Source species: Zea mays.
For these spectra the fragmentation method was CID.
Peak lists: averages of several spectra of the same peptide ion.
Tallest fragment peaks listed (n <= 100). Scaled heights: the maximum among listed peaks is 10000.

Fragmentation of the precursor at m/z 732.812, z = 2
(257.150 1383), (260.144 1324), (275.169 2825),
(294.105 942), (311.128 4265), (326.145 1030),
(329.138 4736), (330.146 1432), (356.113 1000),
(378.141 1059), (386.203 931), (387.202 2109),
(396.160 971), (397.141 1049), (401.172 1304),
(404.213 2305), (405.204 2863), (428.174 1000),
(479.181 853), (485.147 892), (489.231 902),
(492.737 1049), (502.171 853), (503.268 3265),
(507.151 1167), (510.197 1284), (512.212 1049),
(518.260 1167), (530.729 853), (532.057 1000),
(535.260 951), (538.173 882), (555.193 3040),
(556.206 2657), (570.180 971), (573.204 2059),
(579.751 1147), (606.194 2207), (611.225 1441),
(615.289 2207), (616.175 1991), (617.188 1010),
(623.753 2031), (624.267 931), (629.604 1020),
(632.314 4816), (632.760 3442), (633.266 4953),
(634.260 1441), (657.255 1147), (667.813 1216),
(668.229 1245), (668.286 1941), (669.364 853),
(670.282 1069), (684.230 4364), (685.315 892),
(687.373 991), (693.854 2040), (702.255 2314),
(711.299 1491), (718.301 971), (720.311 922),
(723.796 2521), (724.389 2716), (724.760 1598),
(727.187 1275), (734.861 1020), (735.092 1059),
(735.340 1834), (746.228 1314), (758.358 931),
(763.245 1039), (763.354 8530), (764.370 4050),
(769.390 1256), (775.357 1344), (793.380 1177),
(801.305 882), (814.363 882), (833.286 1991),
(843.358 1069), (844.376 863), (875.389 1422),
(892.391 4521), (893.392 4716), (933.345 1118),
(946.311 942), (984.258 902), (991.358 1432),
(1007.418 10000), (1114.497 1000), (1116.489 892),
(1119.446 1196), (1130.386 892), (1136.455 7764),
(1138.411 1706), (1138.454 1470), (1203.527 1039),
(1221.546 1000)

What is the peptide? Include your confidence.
{"EAQEDEMEVEQK": "99%"}

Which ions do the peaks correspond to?
ion	m/z
y(2)	275.17
b(3)-18	311.13
b(3)	329.14
b(3) iso1	330.15
y(3)-18	386.20
y(3)	404.21
QEDE internal	502.17
y(4)	503.27
b(5)-18	555.19
b(5)	573.20
y(5)-17	615.29
y(10)-18^2	623.75
y(5)	632.31
y(10)^2	632.76
y(10)^2 iso1	633.27
y(11)^2	668.29
b(6)-18	684.23
b(6)	702.26
p-18^2	723.80
y(6)	763.35
y(6) iso1	764.37
b(7)	833.29
y(7)	892.39
y(7) iso1	893.39
y(8)	1007.42
y(9)-17	1119.45
y(9)	1136.46

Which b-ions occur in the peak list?
b3, b5, b6 and b7.

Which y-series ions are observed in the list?
y2, y3, y4, y5, y6, y7, y8, y9, y10 and y11.

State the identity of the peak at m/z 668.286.
The ion observed at m/z 668.286 is y(11)^2. It represents the last 11 residues (AQEDEMEVEQK), charge 2+.

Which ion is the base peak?
The annotation at m/z 1007.418 is y(8), which stands for the last 8 residues (DEMEVEQK), charge 1+.